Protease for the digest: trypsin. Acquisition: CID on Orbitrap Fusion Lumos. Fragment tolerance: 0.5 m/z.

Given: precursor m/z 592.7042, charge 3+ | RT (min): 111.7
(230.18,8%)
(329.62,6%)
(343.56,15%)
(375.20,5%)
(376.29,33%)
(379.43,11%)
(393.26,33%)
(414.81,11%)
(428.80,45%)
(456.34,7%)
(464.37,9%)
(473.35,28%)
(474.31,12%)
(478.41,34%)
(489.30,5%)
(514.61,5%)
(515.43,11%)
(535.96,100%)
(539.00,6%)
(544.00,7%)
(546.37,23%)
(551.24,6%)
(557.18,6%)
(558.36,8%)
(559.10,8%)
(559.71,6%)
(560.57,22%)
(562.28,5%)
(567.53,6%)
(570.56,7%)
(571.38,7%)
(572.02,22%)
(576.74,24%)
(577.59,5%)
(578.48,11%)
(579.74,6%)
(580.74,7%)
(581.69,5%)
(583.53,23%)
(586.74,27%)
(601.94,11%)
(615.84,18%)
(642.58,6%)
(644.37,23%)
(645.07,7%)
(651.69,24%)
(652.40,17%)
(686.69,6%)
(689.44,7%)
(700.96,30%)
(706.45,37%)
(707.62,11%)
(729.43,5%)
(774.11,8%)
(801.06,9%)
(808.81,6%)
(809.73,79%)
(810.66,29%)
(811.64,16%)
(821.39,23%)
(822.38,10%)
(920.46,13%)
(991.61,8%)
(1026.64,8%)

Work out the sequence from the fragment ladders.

The precursor is at m/z 592.7042, its charge is 3+, and its neutral mass is 1775.091 Da.

y-ion ladder, read starting at the C-terminus, from H2O plus a proton (19.018):
y1 376.29: +357.27 = K(+229.16)
y2 489.30: +113.01 = L/I
y3 546.37: +57.07 = G
y4 706.45: +160.08 = C(+57.02)
y5 821.39: +114.94 = D
y6 920.46: +99.07 = V
y7 991.61: +71.15 = A
Remainder from the last y ion to MH+: 784.49 = a gap, not read here

That gives <gap 784.49>AVDC[Carbamidomethyl]GLK[TMT6plex]; these steps do not settle the rest. L is written for L/I.

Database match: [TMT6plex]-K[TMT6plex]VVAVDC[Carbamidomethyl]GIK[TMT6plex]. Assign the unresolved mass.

Gap 784.49 -> [TMT6plex]-K[TMT6plex]VV (784.558)
The whole peptide comes to 1775.095 Da, against 1775.091 measured.

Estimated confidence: very strong
Labelled peaks: 376.29 y1; 489.30 y2; 546.37 y3; 706.45 y4; 821.39 y5; 920.46 y6; 991.61 y7; 393.26 b3 2+; 428.80 b4 2+; 478.41 b5 2+; 535.96 b6 2+; 615.84 b7 2+; 644.37 b8 2+; 700.96 b9 2+; 689.44 y4-NH3; 707.62 y4 isotope; 822.38 y5 isotope